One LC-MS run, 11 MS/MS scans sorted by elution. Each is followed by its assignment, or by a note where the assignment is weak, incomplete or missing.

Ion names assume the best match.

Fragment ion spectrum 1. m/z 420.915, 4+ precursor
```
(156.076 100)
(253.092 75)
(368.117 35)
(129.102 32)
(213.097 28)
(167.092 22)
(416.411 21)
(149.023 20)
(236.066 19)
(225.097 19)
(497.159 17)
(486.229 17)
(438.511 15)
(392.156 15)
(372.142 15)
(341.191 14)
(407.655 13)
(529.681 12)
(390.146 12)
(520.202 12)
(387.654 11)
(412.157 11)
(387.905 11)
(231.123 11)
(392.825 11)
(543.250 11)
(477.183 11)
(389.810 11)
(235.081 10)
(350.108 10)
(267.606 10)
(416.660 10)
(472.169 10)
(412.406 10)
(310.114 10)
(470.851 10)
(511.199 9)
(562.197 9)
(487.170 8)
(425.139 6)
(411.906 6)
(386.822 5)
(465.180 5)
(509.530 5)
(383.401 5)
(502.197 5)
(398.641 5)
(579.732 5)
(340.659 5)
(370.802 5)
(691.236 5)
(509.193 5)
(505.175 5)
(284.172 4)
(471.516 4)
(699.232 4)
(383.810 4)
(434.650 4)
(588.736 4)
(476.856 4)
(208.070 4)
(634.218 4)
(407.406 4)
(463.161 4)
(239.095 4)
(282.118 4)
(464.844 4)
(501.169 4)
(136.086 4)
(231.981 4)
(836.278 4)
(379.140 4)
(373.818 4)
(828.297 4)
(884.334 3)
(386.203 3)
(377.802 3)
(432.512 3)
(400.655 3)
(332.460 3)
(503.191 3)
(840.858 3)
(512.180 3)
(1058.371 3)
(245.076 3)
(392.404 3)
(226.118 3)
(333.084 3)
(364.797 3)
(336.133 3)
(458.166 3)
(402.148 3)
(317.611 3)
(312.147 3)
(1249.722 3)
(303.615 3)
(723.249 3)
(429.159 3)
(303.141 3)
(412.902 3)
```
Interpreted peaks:
ion	m/z
y1	156.076
b2	253.092
b3	368.117
parent-18^4	416.411
a2	225.097
internal HDED	497.159
y4	486.229
y10^3	438.511
y12^4	392.156
y8^2	520.202
y9^3	392.825
a4	477.183
b2-18	235.081
b3-18	350.108
parent-17^4	416.660
internal DH(cam)	310.114
y8-18^2	511.199
b4-18	487.170
b12^3+i	509.530
y9-18^2	579.732
y5^2	340.659
b12^3	509.193
b4	505.175
y2	284.172
b11^2	699.232
b7-18^2	434.650
y9^2	588.736
y11^3	476.856
internal H(cam)S	282.118
b8^2	501.169
b6^2	379.140
internal DE	245.076
y12^4+i	392.404
Match: DHDHHDEDH(cam)SDKH 0.25; alternatively DHDHHDEDHSDKH(cam) 0.10; alternatively DHDHHDE(cam)DHSDKH 0.10; alternatively DHDHHDEDHSDK(cam)H 0.10; alternatively other 0.45

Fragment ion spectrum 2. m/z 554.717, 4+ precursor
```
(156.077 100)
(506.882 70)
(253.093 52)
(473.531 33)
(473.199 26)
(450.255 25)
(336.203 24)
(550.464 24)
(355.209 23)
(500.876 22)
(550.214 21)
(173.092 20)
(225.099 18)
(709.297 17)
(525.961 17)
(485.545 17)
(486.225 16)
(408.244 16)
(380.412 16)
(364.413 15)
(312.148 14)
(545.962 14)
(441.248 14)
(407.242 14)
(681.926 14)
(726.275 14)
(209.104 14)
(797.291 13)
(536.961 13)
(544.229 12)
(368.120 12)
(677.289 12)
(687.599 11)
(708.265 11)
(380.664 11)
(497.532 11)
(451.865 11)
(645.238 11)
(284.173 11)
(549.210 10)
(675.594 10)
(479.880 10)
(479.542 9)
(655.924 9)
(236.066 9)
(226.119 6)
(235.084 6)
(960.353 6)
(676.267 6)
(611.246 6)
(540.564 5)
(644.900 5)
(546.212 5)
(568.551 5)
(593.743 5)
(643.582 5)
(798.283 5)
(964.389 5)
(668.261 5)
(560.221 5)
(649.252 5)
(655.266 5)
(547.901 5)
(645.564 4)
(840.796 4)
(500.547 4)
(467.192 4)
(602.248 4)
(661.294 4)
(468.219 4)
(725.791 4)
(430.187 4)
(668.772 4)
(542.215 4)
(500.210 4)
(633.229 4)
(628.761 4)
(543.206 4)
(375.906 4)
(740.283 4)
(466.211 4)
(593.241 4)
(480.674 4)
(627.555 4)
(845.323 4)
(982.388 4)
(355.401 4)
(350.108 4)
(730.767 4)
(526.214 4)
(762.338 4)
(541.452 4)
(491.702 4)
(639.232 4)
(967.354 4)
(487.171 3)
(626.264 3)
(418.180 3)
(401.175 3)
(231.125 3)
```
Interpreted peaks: no assignments
Match: unassigned

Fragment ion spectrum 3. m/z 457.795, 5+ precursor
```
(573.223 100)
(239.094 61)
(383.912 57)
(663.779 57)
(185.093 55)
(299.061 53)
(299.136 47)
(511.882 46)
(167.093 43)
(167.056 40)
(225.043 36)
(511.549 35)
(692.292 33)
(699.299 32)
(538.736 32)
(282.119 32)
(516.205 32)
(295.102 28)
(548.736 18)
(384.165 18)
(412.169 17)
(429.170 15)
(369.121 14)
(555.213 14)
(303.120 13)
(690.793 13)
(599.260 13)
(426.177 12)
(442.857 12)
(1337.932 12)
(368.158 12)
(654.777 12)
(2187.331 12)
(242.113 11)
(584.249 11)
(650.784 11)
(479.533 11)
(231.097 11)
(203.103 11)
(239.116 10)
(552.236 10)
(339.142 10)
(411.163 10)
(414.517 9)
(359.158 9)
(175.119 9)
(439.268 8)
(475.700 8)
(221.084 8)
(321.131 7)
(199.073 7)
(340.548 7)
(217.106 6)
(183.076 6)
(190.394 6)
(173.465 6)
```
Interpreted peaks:
ion	m/z
y5	573.223
b11^2	663.779
b12^2	699.299
y4	516.205
y3	429.170
y5-18	555.213
b10^2	599.260
internal GSH(cam)S	426.177
b11^3	442.857
b3	368.158
b11-18^2	654.777
b2	231.097
a2	203.103
internal GSH(cam)	339.142
y3-18	411.163
internal GSH(cam)-18	321.131
Match: TEHTHSHHTEEAESVGSH(cam)SE 0.30; alternatively TEHTHSHHTEEAESVGSHSE(cam) 0.05; alternatively other 0.65

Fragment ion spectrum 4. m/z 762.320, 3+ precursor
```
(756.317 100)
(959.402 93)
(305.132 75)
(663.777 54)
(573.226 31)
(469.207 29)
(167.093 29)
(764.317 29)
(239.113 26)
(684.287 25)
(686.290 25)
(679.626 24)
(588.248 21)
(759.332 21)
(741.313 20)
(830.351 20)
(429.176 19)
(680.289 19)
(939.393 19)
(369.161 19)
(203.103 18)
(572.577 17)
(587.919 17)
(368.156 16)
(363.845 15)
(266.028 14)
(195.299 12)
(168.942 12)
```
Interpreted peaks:
ion	m/z
parent-18^3	756.317
y9	959.402
b11^2	663.777
y5	573.226
b4	469.207
internal HT	239.113
b5-18	588.248
y7	759.332
y7-18	741.313
b7	830.351
y3	429.176
a2	203.103
b3	368.156
Match: TEHTHSHHTEEAESVGSH(cam)SE 0.30; alternatively TEHTHSHHTEEAESVGSHSE(cam) 0.05; alternatively other 0.65

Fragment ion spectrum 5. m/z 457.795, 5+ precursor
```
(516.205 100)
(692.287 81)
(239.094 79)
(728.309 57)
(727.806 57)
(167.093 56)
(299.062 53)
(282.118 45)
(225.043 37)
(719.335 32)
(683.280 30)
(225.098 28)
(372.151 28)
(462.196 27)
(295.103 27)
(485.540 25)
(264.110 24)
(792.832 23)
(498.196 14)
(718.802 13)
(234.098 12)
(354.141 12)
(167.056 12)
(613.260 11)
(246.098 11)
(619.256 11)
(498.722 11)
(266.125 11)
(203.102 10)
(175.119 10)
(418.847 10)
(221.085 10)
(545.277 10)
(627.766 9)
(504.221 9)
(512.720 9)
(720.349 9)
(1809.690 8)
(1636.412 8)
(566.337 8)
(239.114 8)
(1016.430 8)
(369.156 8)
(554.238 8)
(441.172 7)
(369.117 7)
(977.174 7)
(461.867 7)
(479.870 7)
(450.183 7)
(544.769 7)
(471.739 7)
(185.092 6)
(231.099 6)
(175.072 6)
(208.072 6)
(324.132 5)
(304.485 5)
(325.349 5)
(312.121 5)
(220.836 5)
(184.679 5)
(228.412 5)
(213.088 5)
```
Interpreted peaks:
ion	m/z
y5	516.205
b11^2	692.287
y13^2	728.309
b12^2	727.806
internal GSH	282.118
b11-18^2	683.280
internal HS	225.098
y3	372.151
b12^3	485.540
internal GSH-18	264.110
y5-18	498.196
b12-18^2	718.802
y3-18	354.141
a2	203.102
b10^3	418.847
b10^2	627.766
b8^2	512.720
internal HT	239.114
b9-18^2	554.238
y4-18	441.172
b2	231.099
b2-18	213.088
Match: TEHTHSHH(cam)TEEAESVGSHSE 0.15; alternatively TEHTHSH(cam)HTEEAESVGSHSE 0.05; alternatively TEHTH(cam)SHHTEEAESVGSHSE 0.05; alternatively other 0.75

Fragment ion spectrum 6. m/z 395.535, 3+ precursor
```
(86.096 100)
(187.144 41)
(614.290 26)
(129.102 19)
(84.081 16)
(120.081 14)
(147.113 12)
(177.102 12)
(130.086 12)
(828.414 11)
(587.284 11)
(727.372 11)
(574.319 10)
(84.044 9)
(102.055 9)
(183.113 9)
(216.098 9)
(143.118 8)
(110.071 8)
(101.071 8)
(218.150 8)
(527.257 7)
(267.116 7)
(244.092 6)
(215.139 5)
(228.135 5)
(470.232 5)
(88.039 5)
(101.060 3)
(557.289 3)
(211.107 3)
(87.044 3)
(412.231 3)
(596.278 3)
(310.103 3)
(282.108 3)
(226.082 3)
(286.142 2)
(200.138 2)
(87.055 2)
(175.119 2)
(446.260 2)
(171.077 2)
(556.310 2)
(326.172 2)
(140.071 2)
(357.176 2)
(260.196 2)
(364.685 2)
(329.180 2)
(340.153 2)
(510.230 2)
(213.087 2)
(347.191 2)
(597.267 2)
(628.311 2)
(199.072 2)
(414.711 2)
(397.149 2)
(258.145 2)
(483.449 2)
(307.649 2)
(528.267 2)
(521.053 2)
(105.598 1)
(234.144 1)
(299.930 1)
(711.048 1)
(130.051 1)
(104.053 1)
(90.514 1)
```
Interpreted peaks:
ion	m/z
imm(L/I)	86.096
internal TL-28	187.144
y5	614.290
y1-18	129.102
imm(K-17)	84.081
y1	147.113
y1-17	130.086
y7	828.414
y6	727.372
imm(E-18)	84.044
imm(E)	102.055
internal NE-28	216.098
imm(H)	110.071
y2	218.150
y4	527.257
internal NE	244.092
internal TL	215.139
b2	228.135
y8-18^2	470.232
imm(D)	88.039
b2-17	211.107
y3	412.231
y5-18	596.278
internal NE-18	226.082
a2	200.138
imm(N)	87.055
b3	357.176
a3	329.180
b3-17	340.153
y4-17	510.230
y5-17	597.267
y7^2	414.711
internal SDH(cam)	397.149
y5^2	307.649
Match: LNETLSDH(cam)AK 0.75; alternatively other 0.25

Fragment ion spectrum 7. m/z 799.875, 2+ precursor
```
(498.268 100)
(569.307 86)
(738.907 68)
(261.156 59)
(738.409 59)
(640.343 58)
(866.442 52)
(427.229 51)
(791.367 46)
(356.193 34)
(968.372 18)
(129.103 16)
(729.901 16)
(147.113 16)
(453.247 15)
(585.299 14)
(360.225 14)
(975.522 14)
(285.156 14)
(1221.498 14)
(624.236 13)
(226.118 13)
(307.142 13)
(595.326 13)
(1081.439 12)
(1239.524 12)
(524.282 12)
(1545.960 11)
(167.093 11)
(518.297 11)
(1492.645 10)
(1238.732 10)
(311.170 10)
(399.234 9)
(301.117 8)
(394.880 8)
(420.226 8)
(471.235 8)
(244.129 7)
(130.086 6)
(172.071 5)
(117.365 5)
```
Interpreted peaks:
ion	m/z
y2	261.156
parent-17^2	791.367
b9	968.372
y1-18	129.103
y1	147.113
y11^2	585.299
y3	360.225
y10	975.522
b12-18	1221.498
b5	624.236
b10	1081.439
b12	1239.524
y5	518.297
b3	301.117
y2-17	244.129
y1-17	130.086
b2	172.071
Match: NGEEH(cam)SAEGLGTVNK 0.75; alternatively other 0.25

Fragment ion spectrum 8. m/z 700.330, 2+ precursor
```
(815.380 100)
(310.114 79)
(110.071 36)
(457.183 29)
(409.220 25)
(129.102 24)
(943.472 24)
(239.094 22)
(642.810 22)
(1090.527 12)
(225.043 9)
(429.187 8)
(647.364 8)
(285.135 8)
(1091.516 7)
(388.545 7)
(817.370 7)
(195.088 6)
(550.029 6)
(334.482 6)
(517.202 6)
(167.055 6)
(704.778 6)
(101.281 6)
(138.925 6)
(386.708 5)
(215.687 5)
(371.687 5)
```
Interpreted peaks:
ion	m/z
y6	815.380
b3	310.114
imm(H)	110.071
b4	457.183
y3	409.220
y7	943.472
y10^2	642.810
y8	1090.527
a4	429.187
internal HF	285.135
internal GH	195.088
Match: DGHFKPH(cam)DFSR 0.60; alternatively DGHFKPHD(cam)FSR 0.10; alternatively other 0.30

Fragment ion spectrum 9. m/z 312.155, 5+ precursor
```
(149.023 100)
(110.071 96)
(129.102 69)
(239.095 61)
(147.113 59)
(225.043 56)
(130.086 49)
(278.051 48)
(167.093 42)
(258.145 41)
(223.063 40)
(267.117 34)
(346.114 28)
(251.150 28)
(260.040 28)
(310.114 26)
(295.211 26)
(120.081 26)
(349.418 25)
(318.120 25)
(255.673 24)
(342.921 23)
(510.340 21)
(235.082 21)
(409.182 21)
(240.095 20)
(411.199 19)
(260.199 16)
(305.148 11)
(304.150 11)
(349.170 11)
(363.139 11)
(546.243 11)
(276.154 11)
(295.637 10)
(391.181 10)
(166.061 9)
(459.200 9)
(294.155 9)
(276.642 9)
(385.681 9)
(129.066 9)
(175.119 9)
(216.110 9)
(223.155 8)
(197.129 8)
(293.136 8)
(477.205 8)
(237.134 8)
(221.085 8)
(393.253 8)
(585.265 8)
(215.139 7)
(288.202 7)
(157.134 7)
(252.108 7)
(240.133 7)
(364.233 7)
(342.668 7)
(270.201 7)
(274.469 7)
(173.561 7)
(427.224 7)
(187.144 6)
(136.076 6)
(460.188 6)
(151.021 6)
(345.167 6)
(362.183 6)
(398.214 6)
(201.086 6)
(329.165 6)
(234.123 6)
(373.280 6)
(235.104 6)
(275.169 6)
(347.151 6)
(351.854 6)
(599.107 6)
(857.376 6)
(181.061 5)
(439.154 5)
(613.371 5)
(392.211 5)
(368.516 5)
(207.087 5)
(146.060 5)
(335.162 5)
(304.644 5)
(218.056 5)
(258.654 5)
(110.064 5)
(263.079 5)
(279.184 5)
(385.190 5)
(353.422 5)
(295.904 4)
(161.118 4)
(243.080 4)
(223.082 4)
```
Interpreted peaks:
ion	m/z
imm(H)	110.071
y1-18	129.102
y1	147.113
y1-17	130.086
y2-18	258.145
internal VH(cam)D	409.182
y6^2	411.199
b3-18	363.139
internal HVH(cam)D	546.243
y2	276.154
y3	391.181
y4^2	293.136
b4-17	477.205
y4	585.265
y5^2	342.668
y6^3	274.469
Match: ENHLEIHVH(cam)DEK 0.70; alternatively other 0.30

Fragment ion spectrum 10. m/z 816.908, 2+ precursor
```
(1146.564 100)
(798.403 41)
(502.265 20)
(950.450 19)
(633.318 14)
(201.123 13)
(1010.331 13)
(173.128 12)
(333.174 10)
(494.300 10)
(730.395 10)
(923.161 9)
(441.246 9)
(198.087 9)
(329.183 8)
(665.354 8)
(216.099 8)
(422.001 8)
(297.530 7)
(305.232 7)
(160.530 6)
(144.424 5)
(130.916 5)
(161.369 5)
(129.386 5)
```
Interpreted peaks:
ion	m/z
y10	1146.564
y8	950.450
y5	633.318
b2	201.123
a2	173.128
y2	333.174
internal QS-18	198.087
b3	329.183
b7-18	665.354
internal QS	216.099
Match: TVQSAPVSTETAQE(cam)K 0.35; alternatively other 0.65

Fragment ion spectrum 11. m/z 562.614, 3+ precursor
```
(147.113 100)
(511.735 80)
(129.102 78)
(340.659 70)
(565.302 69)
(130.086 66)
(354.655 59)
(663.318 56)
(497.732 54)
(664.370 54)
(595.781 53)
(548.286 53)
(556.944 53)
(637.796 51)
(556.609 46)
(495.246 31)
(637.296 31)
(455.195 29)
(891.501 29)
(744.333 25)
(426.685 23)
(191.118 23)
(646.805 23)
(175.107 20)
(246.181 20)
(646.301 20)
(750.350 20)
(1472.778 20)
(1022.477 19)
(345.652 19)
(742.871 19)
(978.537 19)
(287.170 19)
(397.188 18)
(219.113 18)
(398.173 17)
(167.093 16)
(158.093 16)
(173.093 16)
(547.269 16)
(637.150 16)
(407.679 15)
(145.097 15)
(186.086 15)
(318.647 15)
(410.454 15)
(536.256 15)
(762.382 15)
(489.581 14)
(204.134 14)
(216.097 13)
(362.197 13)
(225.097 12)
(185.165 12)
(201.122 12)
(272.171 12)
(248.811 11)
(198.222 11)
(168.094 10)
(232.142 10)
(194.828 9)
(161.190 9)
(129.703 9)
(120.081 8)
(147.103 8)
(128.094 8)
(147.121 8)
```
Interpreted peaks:
ion	m/z
y1	147.113
b10^2	511.735
y1-18	129.102
y5	565.302
y1-17	130.086
b6^2	354.655
y6	664.370
b12-18^2	595.781
parent-17^3	556.944
parent-18^3	556.609
y14^3	495.246
b9^2	455.195
y9	891.501
b8^2	426.685
b13-18^2+i	646.805
a2	175.107
y2	246.181
b13-18^2	646.301
b10	1022.477
b6-18^2	345.652
y10	978.537
b3	397.188
b7^2	398.173
internal SH	225.097
Match: TTH(cam)SSHSGGLVSTMVK 0.40; alternatively (cam)-TTHSSHSGGLVSTMVK 0.20; alternatively TTHSSH(cam)SGGLVSTMVK 0.10; alternatively other 0.30

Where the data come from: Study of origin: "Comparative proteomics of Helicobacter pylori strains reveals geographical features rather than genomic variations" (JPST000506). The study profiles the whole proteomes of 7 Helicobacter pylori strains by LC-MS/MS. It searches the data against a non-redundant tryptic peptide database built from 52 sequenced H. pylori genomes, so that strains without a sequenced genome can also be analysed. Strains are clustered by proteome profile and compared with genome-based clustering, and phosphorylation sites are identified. Recorded for this sample: organism: Helicobacter pylori. Proteins were proteolysed with trypsin.